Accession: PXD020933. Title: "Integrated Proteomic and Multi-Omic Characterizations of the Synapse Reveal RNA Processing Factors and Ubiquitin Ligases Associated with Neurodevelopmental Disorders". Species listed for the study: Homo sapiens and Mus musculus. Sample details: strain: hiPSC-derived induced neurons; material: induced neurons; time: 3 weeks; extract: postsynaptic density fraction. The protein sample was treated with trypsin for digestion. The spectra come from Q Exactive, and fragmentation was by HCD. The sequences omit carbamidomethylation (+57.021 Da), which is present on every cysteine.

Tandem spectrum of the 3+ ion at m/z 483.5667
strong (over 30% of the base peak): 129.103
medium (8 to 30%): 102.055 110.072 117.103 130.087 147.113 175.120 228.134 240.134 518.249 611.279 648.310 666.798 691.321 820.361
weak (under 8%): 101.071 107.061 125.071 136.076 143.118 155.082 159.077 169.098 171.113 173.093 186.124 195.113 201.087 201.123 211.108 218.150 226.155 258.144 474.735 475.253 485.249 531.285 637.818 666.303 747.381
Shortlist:
  VQADSKECGEGLR - 0.99
Formula: C57H97N19O23S
Calculated monoisotopic mass: 1447.6725 Da
Error: +3.9 ppm
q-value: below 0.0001
Source protein: Thrombospondin type-1 domain-containing protein 7B (THSD7B, Q9C0I4)
Taxon: Homo sapiens
Precursor neutral mass: 1447.678 Da
Order taken from the database: V1-Q2, A3-D4, G9-L12
Annotation: 175.120 y1 | 531.285 y5 | 691.321 y6 | 820.361 y7 | 474.735 y8++ | 518.249 y9++ | 611.279 y11++ | 228.134 b2 | 666.303 y12-H2O++ | 666.798 y12-NH3++ | 211.108 b2-NH3 | 101.071 Q immonium | 102.055 E immonium